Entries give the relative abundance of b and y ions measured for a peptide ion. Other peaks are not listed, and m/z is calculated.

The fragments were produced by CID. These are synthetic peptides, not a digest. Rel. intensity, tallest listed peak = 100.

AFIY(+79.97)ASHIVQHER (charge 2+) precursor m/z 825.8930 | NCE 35
304.162 7 y2
332.197 5 b3
391.219 2 y6²⁺
441.220 29 y3
459.749 3 y7²⁺
503.265 3 y8²⁺
538.783 7 y9²⁺
569.279 50 y4
575.227 16 b4
605.786 1 b10²⁺
646.264 14 b5
660.298 28 y10²⁺
668.347 100 y5
674.316 1 b11²⁺
716.840 50 y11²⁺
733.296 6 b6
738.837 6 b12²⁺
781.432 61 y6
790.375 17 y12²⁺
870.355 31 b7
918.490 44 y7
983.439 61 b8
1005.522 62 y8
1076.560 43 y9
1082.507 45 b9
1210.566 33 b10
1319.589 19 y10
1347.625 11 b11
1432.673 3 y11
1476.667 20 b12

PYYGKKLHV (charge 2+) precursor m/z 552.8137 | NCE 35
255.145 8 y2
261.123 26 b2
368.229 4 y3
369.203 2 b6²⁺
422.756 21 y7²⁺
424.187 10 b3
481.208 5 b4
494.274 100 b8²⁺
496.324 14 y4
504.287 33 y8²⁺
609.303 7 b5
624.419 4 y5
681.441 24 y6
737.398 5 b6
844.504 60 y7
850.482 8 b7
987.541 2 b8
1007.567 5 y8

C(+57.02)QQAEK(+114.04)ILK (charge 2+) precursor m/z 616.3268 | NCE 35
260.197 24 y2
289.096 46 b2
373.281 25 y3
408.253 2 y6²⁺
417.155 30 b3
472.282 11 y7²⁺
486.732 5 b7²⁺
488.192 17 b4
536.311 5 y8²⁺
543.274 6 b8²⁺
744.461 62 y5
815.499 100 y6
859.373 14 b6
943.557 97 y7
972.457 25 b7
1071.616 2 y8
1085.541 39 b8

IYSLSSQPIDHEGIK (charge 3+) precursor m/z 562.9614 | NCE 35
277.155 18 b2
364.187 2 b3
454.745 4 y8²⁺
605.807 10 y11²⁺
662.349 6 y12²⁺
698.347 2 y6
705.865 100 y13²⁺
779.393 8 b7
787.396 18 y14²⁺
908.484 4 y8

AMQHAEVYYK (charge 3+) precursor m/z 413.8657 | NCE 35
203.085 23 b2
310.176 3 y2
334.645 8 b6²⁺
384.179 5 b7²⁺
386.697 5 y6²⁺
455.227 13 y7²⁺
473.239 13 y3
519.256 100 y8²⁺
572.308 13 y4
584.776 100 y9²⁺
668.282 5 b6
701.350 3 y5
772.388 5 y6

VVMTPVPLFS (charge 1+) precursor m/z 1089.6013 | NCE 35
330.185 1 b3
431.232 13 b4
463.255 100 y4
528.285 15 b5
562.324 2 y5
627.353 48 b6
659.376 94 y6
724.406 4 b7
760.424 27 y7
837.490 29 b8
891.464 21 y8
984.559 93 b9
990.533 1 y9

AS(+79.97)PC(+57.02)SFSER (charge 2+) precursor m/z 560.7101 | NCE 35
175.119 20 y1
239.043 10 b2
269.635 2 y4²⁺
304.162 21 y2
336.096 1 b3
391.194 10 y3
393.166 3 y6²⁺
441.692 100 y7²⁺
496.126 16 b4
525.192 10 y8²⁺
538.262 38 y4
625.294 15 y5
730.227 3 b6
785.325 5 y6
817.259 8 b7
882.377 25 y7
946.301 16 b8

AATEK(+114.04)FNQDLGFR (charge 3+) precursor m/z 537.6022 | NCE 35
175.119 4 y1
244.129 6 b3
246.650 2 y4²⁺
304.164 1 y5²⁺
308.158 3 b5²⁺
322.187 6 y2
368.193 10 y6²⁺
373.172 5 b4
379.209 69 y3
381.693 2 b6²⁺
425.214 23 y7²⁺
438.714 8 b7²⁺
492.293 52 y4
498.749 31 y8²⁺
502.743 26 b8²⁺
560.257 15 b9²⁺
607.320 80 y5
615.310 14 b5
616.799 19 b10²⁺
619.817 40 y9²⁺
645.310 12 b11²⁺
684.339 30 y10²⁺
718.844 8 b12²⁺
734.863 57 y11²⁺
735.378 100 y6
762.378 16 b6
770.381 8 y12²⁺
849.421 4 y7
876.421 3 b7
996.490 1 y8

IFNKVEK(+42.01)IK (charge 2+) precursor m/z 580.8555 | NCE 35
260.197 7 y2
261.160 18 b2
375.203 12 b3
393.758 7 y6²⁺
430.302 23 y3
451.261 83 b7²⁺
503.298 14 b4
507.803 6 b8²⁺
524.313 85 y8²⁺
559.345 61 y4
602.366 19 b5
658.413 100 y5
731.409 14 b6
786.508 38 y6
900.551 73 y7
901.514 33 b7
1014.598 34 b8
1047.620 6 y8

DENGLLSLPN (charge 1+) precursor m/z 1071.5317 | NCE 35
529.225 2 b5
543.314 2 y5
642.309 9 b6
713.419 3 y7
729.341 9 b7
827.462 4 y8
842.425 100 b8
939.478 13 b9
956.505 6 y9

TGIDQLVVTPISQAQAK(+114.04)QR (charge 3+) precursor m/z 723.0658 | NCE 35
272.160 2 b3
303.178 4 y2
387.187 8 b4
408.228 2 y6²⁺
472.257 1 y7²⁺
515.246 11 b5
545.315 12 y3
572.315 2 y9²⁺
616.353 14 y4
620.841 51 y10²⁺
628.330 14 b6
671.365 69 y11²⁺
727.398 4 b7
744.411 14 y5
770.434 100 y13²⁺
815.448 11 y6
826.467 32 b8
891.005 20 y15²⁺
927.515 8 b9
933.010 1 b17²⁺
943.507 4 y7
948.518 15 y16²⁺
997.039 1 b18²⁺
1005.061 2 y17²⁺
1030.539 9 y8
1033.571 1 y18²⁺
1137.651 2 b11
1240.676 5 y10
1341.723 1 y11

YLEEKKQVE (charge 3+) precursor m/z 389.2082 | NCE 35
148.060 6 y1
247.129 1 y2
277.155 18 b2
316.192 9 y5²⁺
380.714 9 y6²⁺
406.197 3 b3
445.235 100 y7²⁺
460.248 1 b7²⁺
501.777 84 y8²⁺
509.782 6 b8²⁺
535.240 1 b4